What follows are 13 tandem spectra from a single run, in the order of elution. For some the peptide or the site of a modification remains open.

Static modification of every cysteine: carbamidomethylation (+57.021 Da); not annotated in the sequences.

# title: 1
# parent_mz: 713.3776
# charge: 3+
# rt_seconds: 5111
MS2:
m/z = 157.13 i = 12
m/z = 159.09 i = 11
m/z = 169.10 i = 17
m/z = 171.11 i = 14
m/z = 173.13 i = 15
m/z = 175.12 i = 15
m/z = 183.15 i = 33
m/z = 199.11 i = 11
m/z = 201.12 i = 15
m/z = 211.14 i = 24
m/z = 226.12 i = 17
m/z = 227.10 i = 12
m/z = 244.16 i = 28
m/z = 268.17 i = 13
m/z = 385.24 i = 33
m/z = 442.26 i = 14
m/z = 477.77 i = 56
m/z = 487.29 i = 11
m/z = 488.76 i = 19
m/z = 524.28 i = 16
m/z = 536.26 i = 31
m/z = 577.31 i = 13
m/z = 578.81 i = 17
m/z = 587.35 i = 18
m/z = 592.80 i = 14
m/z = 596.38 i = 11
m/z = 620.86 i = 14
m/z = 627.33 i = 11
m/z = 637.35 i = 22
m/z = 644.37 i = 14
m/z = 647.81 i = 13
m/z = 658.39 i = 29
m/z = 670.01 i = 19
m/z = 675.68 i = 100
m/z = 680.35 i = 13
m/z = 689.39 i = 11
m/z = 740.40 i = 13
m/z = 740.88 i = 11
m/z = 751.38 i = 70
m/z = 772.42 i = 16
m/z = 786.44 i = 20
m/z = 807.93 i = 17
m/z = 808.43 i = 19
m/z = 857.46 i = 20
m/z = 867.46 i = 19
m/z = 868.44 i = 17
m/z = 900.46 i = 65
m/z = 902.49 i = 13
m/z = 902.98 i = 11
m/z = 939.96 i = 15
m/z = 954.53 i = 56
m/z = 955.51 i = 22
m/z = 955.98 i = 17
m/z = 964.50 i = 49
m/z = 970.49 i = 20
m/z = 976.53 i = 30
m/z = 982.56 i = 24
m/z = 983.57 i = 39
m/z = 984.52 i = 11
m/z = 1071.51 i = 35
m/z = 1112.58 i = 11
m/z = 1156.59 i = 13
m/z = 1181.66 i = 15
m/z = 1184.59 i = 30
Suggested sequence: LPQGQLPEGELPAQAAAGAGIK plus a sodium ion in place of a proton (+21.982 Da), site not determined [tentative]
Peak annotations: 675.68 y21(3+) | 751.38 y16(2+) | 900.46 y19(2+) | 477.77 y11(2+) | 954.53 y11 | 964.50 y20(2+) | 1071.51 b10 | 183.15 a2 | 1184.59 b11 | 658.39 y8 | 211.14 b2 | 786.44 y9 | 808.43 y17(2+) isotope | 587.35 y7 | 807.93 y17(2+) | 955.98 y20-NH3(2+) | 524.28 b5 | 1156.59 a11

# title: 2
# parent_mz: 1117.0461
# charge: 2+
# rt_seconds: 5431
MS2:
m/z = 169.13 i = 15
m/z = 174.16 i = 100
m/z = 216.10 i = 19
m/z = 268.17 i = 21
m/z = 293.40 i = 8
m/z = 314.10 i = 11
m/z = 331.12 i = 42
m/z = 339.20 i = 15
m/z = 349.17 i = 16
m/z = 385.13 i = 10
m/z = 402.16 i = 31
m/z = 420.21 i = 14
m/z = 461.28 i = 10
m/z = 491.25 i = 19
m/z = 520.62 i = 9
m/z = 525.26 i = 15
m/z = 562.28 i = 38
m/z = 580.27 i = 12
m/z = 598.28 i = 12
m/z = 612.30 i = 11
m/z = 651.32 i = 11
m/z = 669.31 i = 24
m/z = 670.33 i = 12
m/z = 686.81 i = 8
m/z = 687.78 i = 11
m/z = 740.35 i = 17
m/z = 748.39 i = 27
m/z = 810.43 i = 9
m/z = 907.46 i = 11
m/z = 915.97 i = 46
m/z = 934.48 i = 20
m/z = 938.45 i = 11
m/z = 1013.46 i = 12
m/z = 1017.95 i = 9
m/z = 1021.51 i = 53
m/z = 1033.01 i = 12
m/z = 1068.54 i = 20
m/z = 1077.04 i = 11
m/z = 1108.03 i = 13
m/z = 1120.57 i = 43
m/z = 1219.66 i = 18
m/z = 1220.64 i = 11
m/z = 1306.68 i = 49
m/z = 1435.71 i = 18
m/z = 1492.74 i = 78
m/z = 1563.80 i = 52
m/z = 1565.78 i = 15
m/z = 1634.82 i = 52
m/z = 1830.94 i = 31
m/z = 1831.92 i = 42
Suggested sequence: SQDAPVAAGESVVSSVSVAAASDK via the M+1 peak [firm]
Calculated mass: 2231.0917 Da
Peak annotations: 1492.74 y16 | 1021.51 y11 | 1563.80 y17 | 1634.82 y18 | 1306.68 y14 | 915.97 y20(2+) | 1120.57 y12 | 331.12 b3 | 562.28 y6 | 1830.94 y20 | 402.16 b4 | 748.39 y8 | 669.31 b7 | 268.17 APV internal | 934.48 y10 | 491.25 y5 | 216.10 b2 | 1435.71 y15 | 1219.66 y13 | 740.35 b8 | 349.17 y3 | 525.26 PVAAGE internal | 339.20 APVA internal | 420.21 y4 | 1108.03 precursor-NH3(2+) | 598.28 b6 | 580.27 b6-H2O | 1013.46 b11 | 907.46 y20-NH3(2+) | 314.10 b3-NH3 | 651.32 b7-H2O | 385.13 b4-NH3

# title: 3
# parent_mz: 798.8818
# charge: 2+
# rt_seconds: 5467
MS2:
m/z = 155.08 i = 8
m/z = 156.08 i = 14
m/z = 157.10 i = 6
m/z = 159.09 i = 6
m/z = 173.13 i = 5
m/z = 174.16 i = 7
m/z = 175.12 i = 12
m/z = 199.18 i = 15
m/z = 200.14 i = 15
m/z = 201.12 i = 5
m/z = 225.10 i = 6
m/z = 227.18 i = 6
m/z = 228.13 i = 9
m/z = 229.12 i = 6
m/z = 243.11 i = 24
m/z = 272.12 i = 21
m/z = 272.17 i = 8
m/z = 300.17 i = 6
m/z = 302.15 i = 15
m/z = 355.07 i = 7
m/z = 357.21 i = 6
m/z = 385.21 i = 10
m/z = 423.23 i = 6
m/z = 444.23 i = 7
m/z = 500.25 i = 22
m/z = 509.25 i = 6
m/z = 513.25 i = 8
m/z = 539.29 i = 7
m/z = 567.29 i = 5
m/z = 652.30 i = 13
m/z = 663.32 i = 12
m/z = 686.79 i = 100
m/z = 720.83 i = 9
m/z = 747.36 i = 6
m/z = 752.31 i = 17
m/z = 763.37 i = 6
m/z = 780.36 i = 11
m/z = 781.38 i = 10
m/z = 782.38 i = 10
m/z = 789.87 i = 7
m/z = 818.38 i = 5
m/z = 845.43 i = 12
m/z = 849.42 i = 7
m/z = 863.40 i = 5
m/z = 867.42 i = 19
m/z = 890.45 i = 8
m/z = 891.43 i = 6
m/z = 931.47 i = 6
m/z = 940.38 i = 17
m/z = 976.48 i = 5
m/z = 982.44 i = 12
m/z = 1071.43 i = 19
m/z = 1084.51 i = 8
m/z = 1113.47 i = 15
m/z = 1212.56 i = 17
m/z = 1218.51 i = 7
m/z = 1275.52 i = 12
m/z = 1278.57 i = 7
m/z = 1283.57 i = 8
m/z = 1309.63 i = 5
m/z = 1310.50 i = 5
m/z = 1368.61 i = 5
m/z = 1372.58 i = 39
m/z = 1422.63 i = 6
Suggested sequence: GVDIVMDPLGGSDTAK with a sodium ion in place of a proton (+21.982 Da); the site is not settled [tentative]
Peak annotations: 272.12 b3 | 1212.56 y12 | 752.31 b7 | 1113.47 y11 | 200.14 y2-H2O | 663.32 y13(2+) | 845.43 y9 | 982.44 y10 | 385.21 b4 | 720.83 y14(2+) | 228.13 LGG internal | 789.87 precursor-H2O(2+) | 1278.57 b13 | 1422.63 y14-H2O | 157.10 b2 | 201.12 y2-NH3

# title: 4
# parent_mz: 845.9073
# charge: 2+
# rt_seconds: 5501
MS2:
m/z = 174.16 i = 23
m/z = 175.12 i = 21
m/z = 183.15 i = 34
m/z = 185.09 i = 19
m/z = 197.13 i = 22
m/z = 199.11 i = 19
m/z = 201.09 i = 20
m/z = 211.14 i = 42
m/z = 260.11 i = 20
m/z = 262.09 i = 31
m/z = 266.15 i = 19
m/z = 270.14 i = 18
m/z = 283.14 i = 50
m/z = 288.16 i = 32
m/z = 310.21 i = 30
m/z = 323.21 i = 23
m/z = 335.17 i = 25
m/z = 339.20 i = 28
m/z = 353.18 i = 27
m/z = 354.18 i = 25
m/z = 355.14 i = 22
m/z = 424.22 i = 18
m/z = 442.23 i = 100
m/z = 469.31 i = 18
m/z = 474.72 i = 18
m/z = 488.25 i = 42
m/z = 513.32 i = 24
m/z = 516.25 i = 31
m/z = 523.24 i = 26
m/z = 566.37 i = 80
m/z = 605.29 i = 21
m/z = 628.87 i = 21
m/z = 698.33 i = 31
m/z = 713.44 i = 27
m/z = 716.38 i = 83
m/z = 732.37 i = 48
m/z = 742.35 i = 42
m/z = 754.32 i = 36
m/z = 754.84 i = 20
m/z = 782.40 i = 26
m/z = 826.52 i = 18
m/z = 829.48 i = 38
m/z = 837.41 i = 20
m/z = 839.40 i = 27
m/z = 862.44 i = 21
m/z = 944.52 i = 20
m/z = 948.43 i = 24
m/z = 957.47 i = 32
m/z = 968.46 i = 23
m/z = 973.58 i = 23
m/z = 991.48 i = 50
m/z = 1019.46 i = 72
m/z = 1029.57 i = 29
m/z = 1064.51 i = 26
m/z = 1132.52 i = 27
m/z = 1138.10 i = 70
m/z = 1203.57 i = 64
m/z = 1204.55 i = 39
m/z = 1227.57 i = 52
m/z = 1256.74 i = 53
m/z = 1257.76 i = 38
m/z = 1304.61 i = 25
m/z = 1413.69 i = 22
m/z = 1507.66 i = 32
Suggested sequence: RYLGDASVEPDPLQM [fair]
Peak annotations: 1203.57 b11 | 991.48 b9 | 488.25 y4 | 1413.69 b13 | 862.44 b8 | 605.29 b5 | 260.11 y2-H2O | 837.41 precursor-NH3(2+)

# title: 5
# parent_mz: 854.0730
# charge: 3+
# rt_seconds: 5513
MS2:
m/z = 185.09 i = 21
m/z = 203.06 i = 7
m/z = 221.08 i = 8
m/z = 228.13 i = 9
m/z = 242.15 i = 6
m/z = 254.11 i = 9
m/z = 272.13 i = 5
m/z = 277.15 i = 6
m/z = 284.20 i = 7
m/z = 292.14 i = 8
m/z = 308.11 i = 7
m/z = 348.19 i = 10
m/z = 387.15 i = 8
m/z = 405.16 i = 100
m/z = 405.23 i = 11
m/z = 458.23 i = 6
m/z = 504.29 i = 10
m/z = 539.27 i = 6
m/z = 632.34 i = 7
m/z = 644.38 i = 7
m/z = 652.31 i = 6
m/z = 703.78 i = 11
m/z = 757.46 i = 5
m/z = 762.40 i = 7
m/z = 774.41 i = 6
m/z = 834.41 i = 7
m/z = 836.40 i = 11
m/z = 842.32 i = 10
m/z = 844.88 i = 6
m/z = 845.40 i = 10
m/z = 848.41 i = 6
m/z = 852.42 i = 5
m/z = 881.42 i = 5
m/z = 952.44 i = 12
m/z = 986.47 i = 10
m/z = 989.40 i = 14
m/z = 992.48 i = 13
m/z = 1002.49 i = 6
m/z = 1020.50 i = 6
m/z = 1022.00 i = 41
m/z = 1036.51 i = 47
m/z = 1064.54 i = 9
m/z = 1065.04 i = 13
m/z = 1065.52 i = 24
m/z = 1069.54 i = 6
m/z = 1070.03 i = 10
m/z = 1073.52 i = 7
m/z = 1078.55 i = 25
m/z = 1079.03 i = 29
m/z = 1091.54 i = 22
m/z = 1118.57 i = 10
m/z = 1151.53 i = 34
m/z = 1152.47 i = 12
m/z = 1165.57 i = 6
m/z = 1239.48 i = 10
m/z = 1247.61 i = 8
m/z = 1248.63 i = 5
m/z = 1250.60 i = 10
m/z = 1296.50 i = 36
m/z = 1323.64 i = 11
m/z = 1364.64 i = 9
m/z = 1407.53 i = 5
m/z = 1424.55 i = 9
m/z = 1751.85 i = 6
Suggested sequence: GPHLVQSDGTVPFWAHAGNAIPSSD [firm]
Calculated mass: 2559.2142 Da
Mass error: -6.7 ppm
Organism: Cricetulus griseus
Peak annotations: 405.16 y4 | 1022.00 b20(2+) | 1078.55 b21(2+) | 1091.54 b11 | 992.48 b10 | 405.23 b4 | 1070.03 b21-NH3(2+) | 504.29 b5 | 986.47 b19(2+) | 254.11 PSS-H2O internal | 387.15 y4-H2O | 292.14 b3 | 221.08 y2 | 308.11 y3 | 632.34 b6 | 203.06 y2-H2O | 1073.52 b11-H2O | 834.41 b8 | 1069.54 b21-H2O(2+) | 848.41 precursor-NH3(3+) | 272.13 PSS internal

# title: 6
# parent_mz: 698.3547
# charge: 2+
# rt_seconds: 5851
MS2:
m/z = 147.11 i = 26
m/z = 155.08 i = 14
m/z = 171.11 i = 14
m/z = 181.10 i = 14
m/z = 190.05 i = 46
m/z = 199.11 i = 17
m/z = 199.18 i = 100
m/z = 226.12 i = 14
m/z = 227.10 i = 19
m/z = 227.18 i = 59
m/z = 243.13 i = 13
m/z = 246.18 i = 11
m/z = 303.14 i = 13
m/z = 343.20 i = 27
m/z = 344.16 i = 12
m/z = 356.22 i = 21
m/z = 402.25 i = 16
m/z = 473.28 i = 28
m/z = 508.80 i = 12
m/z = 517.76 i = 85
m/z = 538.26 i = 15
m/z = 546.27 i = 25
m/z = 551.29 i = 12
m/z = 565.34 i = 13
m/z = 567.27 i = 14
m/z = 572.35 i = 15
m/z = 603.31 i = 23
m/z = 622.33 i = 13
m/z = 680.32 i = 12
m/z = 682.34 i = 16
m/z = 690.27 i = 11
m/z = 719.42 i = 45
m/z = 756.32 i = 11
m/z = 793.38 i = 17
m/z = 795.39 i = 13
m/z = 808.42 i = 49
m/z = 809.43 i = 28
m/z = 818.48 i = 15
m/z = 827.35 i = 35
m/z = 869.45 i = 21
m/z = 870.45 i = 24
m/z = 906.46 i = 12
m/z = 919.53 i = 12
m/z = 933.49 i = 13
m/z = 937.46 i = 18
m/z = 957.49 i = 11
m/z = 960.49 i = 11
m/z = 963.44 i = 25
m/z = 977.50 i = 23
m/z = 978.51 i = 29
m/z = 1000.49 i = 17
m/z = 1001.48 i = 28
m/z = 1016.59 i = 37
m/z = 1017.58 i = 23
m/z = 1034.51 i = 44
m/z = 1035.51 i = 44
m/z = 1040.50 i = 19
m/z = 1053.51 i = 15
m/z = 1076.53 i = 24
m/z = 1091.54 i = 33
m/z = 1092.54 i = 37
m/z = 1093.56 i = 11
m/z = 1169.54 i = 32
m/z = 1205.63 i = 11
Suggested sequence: LLEMNLMHAPQV [fair]
Peak annotations: 199.18 a2 | 227.18 b2 | 1035.51 b9-H2O | 1169.54 y10 | 343.20 y3 | 356.22 b3 | 1040.50 y9 | 682.34 y6 | 1053.51 b9 | 567.27 b10-NH3(2+) | 551.29 y5

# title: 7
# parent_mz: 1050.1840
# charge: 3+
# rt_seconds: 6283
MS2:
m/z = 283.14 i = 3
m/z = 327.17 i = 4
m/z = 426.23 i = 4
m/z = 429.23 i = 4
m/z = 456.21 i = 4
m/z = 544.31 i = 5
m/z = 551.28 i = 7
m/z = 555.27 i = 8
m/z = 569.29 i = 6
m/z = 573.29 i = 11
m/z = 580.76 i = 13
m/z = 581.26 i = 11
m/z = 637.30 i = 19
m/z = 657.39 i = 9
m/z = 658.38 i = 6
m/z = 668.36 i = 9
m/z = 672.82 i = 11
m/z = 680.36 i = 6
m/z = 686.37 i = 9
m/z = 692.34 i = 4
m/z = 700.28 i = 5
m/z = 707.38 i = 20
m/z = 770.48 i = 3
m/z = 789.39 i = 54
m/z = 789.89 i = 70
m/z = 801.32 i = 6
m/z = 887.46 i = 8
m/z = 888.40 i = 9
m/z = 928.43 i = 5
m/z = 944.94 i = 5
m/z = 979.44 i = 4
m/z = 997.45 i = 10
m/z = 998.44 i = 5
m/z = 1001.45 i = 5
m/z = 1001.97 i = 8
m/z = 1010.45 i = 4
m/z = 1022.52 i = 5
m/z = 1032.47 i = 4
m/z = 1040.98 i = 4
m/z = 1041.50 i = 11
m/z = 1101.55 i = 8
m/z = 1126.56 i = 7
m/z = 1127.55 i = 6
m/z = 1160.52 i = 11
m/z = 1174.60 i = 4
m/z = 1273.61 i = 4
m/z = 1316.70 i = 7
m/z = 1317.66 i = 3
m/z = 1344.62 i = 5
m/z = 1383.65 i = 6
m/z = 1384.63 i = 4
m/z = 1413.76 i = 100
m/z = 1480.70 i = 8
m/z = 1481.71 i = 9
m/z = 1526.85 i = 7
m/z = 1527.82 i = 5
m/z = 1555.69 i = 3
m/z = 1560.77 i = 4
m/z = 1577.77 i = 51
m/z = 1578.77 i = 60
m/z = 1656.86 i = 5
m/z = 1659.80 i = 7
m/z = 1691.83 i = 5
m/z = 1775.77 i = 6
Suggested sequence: unknown

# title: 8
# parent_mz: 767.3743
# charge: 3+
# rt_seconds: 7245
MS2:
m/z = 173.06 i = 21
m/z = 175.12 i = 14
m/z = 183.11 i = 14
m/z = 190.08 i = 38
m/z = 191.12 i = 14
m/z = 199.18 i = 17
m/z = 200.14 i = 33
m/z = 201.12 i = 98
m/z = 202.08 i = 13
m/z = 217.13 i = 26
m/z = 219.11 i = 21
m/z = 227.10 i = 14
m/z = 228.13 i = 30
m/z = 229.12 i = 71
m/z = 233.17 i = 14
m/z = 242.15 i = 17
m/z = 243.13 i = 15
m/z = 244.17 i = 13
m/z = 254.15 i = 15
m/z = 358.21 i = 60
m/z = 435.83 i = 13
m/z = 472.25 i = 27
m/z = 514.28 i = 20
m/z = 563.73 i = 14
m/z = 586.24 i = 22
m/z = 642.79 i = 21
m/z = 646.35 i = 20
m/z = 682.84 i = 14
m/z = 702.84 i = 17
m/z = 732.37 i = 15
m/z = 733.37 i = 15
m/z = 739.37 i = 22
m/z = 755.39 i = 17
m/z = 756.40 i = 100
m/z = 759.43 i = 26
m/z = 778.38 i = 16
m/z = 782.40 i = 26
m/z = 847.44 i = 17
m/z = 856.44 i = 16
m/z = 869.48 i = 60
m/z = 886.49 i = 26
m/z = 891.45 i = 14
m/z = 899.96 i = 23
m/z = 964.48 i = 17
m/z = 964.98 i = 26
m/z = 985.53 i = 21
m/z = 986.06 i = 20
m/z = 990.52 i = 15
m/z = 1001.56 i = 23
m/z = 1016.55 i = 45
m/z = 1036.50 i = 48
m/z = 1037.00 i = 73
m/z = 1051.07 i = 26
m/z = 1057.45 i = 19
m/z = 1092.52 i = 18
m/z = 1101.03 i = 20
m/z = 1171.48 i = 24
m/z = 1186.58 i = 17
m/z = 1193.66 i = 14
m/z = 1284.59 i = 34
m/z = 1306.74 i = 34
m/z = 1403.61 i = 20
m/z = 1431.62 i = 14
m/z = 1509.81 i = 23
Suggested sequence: none found

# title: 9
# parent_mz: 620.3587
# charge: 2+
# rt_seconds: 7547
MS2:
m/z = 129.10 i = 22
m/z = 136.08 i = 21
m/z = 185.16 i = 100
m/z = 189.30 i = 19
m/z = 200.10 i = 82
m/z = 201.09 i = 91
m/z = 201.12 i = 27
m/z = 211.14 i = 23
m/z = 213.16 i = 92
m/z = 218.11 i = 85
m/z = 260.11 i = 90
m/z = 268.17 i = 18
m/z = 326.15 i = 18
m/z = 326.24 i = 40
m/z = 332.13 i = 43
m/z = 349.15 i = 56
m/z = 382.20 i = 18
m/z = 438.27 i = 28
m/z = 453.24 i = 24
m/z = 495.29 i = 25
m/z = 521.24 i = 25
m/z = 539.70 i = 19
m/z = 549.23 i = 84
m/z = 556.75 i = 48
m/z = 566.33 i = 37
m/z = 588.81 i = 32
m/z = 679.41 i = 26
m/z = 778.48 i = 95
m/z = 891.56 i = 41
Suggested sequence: LVLAGGPLGIMQA [good]
Calculated mass: 1238.7057 Da
Mass error: -2.3 ppm
Organism: Cricetulus griseus
Peak annotations: 185.16 a2 | 778.48 b9 | 213.16 b2 | 201.09 y2-NH3 | 260.11 MQ internal | 218.11 y2 | 200.10 y2-H2O | 349.15 y3 | 332.13 y3-NH3 | 891.56 b10 | 326.24 b3 | 211.14 PL internal | 268.17 GPL internal

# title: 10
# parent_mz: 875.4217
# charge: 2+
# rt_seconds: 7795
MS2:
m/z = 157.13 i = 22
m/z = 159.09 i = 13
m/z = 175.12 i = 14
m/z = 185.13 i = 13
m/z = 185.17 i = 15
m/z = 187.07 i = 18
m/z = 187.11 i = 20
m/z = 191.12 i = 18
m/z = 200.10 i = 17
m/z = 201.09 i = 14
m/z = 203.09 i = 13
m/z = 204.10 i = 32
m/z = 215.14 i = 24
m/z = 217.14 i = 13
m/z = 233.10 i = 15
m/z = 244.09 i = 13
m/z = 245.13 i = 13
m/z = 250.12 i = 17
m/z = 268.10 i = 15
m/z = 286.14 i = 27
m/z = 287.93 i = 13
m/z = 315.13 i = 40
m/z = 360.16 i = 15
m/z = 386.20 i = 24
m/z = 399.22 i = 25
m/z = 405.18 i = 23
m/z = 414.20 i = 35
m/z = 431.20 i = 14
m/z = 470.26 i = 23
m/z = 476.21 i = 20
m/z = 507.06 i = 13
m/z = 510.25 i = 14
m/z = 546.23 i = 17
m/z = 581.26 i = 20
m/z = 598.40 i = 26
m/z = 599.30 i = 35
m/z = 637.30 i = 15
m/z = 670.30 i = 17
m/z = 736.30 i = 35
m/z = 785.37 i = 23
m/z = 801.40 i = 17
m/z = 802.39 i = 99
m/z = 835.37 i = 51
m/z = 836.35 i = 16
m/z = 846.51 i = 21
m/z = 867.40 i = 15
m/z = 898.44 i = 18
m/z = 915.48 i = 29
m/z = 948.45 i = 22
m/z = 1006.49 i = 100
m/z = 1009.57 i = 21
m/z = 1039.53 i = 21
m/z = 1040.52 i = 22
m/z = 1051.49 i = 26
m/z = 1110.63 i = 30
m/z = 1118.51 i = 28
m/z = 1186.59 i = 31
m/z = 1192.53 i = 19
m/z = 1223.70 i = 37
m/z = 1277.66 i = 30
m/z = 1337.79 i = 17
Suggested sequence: AFADAMEVIPSTLAENA [good]
Calculated mass: 1748.8291 Da
Mass error: -0.1 ppm
Peak annotations: 802.39 y8 | 315.13 y3-H2O | 599.30 PSTLAE internal | 736.30 b7 | 204.10 y2 | 915.48 y9 | 286.14 PST internal | 399.22 IPST internal | 470.26 PSTLA internal | 785.37 y8-NH3 | 405.18 b4 | 948.45 b9 | 476.21 b5 | 187.07 y2-NH3 | 898.44 y9-NH3 | 191.12 a2 | 360.16 MEV internal | 431.20 AMEV internal

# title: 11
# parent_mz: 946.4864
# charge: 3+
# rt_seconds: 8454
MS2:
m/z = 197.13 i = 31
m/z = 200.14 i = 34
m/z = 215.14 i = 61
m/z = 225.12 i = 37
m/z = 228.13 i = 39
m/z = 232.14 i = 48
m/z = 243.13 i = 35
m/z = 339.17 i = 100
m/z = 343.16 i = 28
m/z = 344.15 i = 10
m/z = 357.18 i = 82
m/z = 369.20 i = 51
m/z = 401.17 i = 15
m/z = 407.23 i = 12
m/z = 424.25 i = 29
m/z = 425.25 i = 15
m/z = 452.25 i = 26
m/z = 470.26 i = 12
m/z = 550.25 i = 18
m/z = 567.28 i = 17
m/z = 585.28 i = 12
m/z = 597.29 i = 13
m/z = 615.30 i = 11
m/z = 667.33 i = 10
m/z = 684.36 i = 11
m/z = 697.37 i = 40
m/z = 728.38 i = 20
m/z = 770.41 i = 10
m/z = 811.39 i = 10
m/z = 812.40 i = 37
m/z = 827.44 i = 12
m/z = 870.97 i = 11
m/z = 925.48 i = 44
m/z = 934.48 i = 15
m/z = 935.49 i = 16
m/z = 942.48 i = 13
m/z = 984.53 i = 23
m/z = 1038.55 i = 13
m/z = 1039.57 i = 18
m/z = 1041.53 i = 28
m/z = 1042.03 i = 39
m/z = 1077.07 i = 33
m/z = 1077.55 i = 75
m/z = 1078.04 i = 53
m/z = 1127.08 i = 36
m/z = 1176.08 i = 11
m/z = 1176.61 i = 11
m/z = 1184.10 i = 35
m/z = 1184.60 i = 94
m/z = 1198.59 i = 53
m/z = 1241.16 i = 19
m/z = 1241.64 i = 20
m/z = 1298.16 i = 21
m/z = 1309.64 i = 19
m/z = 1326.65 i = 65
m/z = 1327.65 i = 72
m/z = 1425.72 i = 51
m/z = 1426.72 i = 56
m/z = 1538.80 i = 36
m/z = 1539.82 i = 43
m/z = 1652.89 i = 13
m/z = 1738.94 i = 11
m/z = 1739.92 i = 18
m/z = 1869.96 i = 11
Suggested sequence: ELNIDVADVESLLVQ[Deamidated]CILDNTIHGR [good]
Calculated mass: 2836.4277 Da
Mass error: +3.4 ppm
Peak annotations: 339.17 b3-H2O | 1184.60 y21(2+) | 357.18 b3 | 1077.55 y19(2+) | 1327.65 y11 | 215.14 a2 | 1426.72 y12 | 1198.59 y10 | 369.20 y3 | 232.14 y2 | 925.48 y8 | 1539.82 y13 | 697.37 y6 | 1042.03 y18(2+) | 228.13 LN internal | 225.12 b2-H2O | 812.40 y7 | 1127.08 y20(2+) | 243.13 b2 | 200.14 LN-CO internal | 343.16 NID internal | 452.25 b4-H2O | 984.53 y17(2+) | 1298.16 y23(2+) | 1309.64 y11-H2O | 1241.16 y22(2+) | 1739.92 y15 | 567.28 b5-H2O | 401.17 DVAD internal | 1652.89 y14 | 1038.55 y9 | 585.28 b5 | 470.26 b4 | 684.36 b6 | 1176.08 y21-NH3(2+) | 667.33 b6-NH3 | 770.41 y13(2+) | 344.15 DVE internal

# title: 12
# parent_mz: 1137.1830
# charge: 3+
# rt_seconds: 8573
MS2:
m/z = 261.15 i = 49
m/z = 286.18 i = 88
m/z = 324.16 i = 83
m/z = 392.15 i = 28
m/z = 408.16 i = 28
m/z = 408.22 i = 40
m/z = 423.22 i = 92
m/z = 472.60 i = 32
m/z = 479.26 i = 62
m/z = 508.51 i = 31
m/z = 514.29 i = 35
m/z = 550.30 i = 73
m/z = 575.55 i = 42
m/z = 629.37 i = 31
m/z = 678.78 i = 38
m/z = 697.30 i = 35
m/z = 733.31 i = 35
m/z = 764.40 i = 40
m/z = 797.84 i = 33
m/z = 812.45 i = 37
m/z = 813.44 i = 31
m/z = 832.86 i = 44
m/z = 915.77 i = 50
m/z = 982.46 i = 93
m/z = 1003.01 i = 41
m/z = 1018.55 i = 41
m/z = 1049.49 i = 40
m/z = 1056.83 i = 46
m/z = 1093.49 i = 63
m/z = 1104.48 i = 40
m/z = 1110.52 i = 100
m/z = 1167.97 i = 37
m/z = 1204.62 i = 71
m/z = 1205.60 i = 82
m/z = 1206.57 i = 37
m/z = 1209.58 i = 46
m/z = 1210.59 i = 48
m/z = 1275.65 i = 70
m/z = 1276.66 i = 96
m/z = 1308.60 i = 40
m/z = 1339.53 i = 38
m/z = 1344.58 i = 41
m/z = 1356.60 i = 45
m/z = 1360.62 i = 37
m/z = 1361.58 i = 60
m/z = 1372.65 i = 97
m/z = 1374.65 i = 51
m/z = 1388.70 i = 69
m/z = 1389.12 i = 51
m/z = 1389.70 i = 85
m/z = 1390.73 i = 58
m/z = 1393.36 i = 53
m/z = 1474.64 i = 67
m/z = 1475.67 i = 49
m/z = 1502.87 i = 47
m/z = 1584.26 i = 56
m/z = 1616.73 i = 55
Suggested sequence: DDKVGTDMLEEQITAFEDYVQSMDVAAFNK [good]
Calculated mass: 3408.5378 Da
Mass error: -3.1 ppm
Peak annotations: 1110.52 y10 | 1372.65 y12 | 982.46 y9 | 286.18 ITA internal | 550.30 y5 | 1093.49 y10-NH3 | 479.26 y4 | 1361.58 b12 | 1616.73 y14 | 1389.12 y24-NH3(2+) | 261.15 y2 | 1210.59 y11 isotope | 1209.58 y11 | 1344.58 b12-NH3 | 408.22 y3 | 1104.48 b10 | 764.40 y7 | 392.15 FED internal

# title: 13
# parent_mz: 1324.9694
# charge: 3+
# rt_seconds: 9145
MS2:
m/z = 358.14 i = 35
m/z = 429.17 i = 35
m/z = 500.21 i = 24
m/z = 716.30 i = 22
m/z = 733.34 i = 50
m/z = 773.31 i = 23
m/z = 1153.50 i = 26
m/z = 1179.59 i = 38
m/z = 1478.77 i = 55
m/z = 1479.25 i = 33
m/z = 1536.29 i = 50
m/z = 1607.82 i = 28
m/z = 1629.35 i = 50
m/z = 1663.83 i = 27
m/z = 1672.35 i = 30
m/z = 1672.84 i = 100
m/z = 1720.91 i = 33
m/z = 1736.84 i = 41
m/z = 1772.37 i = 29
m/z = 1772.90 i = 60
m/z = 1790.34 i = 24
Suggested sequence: DQNAAESWDNLEADLIELSHLVTDFSLLVNSQQEK via the M+1 peak [speculative] or DQNAAESWDN[Deamidated]LEADLIELSHLVTDFSLLVNSQQEK [speculative]
Either deamidation, or the instrument picked a heavier isotope.
Peak annotations (first sequence): 733.34 y6 | 1736.84 y30(2+) | 429.17 b4 | 358.14 b3 | 1720.91 y15 | 1772.37 y31(2+) | 1607.82 y14 | 1663.83 y29-NH3(2+) | 500.21 b5

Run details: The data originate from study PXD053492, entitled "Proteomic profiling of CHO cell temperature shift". Organism: Cricetulus griseus. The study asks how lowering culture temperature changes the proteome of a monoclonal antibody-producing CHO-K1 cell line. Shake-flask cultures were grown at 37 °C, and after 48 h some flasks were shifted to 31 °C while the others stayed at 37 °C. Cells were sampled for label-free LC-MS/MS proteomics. Protein cleavage by trypsin. MS2 spectra: HCD, acquired on Orbitrap Eclipse.